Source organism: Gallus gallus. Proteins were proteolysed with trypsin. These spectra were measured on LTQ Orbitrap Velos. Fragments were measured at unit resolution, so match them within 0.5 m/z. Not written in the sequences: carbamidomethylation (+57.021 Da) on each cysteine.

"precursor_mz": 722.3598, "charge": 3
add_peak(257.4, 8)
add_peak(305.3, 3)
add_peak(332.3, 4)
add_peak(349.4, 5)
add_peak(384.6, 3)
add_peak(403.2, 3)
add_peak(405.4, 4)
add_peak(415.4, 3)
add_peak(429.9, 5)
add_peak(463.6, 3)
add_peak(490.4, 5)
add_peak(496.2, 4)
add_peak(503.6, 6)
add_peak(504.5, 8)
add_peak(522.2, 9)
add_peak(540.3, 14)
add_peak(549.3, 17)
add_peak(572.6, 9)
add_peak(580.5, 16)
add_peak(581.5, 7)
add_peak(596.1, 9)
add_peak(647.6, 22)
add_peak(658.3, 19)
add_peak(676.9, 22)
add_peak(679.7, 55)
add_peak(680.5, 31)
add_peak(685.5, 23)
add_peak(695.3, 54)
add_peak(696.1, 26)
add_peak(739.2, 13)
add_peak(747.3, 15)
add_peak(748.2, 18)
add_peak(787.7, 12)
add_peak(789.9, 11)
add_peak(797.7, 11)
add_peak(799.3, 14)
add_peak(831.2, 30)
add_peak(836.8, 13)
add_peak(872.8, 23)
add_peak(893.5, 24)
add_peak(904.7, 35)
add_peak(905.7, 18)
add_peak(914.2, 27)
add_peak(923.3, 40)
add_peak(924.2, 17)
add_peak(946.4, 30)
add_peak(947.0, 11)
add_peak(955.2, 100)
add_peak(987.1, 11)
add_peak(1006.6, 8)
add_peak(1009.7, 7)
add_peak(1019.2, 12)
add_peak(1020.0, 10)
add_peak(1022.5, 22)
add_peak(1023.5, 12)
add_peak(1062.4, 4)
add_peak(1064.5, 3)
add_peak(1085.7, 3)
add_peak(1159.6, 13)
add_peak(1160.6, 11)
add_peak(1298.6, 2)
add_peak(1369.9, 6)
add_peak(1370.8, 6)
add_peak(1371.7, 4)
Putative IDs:
* KKTFSGM[Oxidation]PIHENETSISSR (prob. 99%)
Modified residues: oxidation on M7
Calculated monoisotopic mass: 2164.0583 Da
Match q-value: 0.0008
Observed mass: 2164.058 Da
Residues the ladder does not order: G6-M7, P8-I9, E11-T14, S15-I16, S17-R19
Fragment annotation: b(2)+ at 257.4; y(3)-NH3+ at 332.3; y(3)+ at 349.4; y(5)+ at 549.3; b(10)++ at 572.6; y(10)++ at 580.5; y(18)+++ at 679.7; y(14)++ at 787.7; y(15)++ at 831.2; y(8)+ or b(8)+ at 893.5; y(16)++ at 904.7; y(17)++ at 955.2; b(18)-H2O++ at 987.1; b(9)+ at 1006.6; y(18)++ at 1019.2; y(9)+ at 1022.5; y(9)+ isotope at 1023.5; y(10)+ at 1159.6; y(10)+ isotope at 1160.6; y(12)+ at 1369.9; y(12)+ isotope at 1370.8